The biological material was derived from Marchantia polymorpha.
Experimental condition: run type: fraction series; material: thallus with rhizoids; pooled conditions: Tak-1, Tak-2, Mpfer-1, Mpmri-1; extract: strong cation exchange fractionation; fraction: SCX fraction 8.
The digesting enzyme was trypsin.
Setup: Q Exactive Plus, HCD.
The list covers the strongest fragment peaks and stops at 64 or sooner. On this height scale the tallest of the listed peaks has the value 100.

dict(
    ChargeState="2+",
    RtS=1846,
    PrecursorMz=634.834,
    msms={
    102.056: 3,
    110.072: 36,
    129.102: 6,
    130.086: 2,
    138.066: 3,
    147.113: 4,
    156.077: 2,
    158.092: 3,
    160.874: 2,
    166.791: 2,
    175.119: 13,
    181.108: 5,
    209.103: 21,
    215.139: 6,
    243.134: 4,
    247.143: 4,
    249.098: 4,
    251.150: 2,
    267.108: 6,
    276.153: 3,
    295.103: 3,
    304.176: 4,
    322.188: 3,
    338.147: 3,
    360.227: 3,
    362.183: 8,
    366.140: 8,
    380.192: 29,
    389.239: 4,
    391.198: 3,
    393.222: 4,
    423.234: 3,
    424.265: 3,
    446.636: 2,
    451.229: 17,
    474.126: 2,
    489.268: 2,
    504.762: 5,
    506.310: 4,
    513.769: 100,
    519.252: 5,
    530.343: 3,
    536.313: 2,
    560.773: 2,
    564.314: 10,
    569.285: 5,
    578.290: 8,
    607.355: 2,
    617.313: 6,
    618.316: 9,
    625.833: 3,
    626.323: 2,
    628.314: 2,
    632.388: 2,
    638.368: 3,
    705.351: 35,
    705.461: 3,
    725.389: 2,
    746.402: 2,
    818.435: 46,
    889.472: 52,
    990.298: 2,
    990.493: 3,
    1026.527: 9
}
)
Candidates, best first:
1) LEHALSVQSER	99%
Mods: none; Molecular formula: C53H89N17O19; Calculated monoisotopic mass: 1267.6521 Da; Intensity explained: 82%; Cleavages seen: 9 of 10; Protein: C2 domain-containing protein (AXG93_879s1070, A0A176WS12); Position in protein: 1038-1048; Protein's organism: Marchantia polymorpha
Fragment matches:
- 513.769: y9^2+
- 889.472: y8
- 818.435: y7
- 110.072: imm. H
- 705.351: y6
- 380.192: b3
- 209.103: internal HA
- 451.229: b4
- 175.119: y1
- 564.314: b5
- 618.316: y5
- 1026.527: y9
- 578.290: y10^2+
- 362.183: b3-H2O
- 267.108: internal EH
- 215.139: a2
- 569.285: y10-H2O^2+
- 504.762: y9-H2O^2+
- 519.252: y4
- 181.108: internal HA-CO
- 249.098: internal EH-H2O
- 243.134: b2
- 322.188: internal HAL
- 423.234: a4
- 391.198: y3
- 338.147: internal EHA
- 625.833: parent-H2O^2+
- 102.056: imm. E
- 158.092: y1-NH3
- 626.323: parent-NH3^2+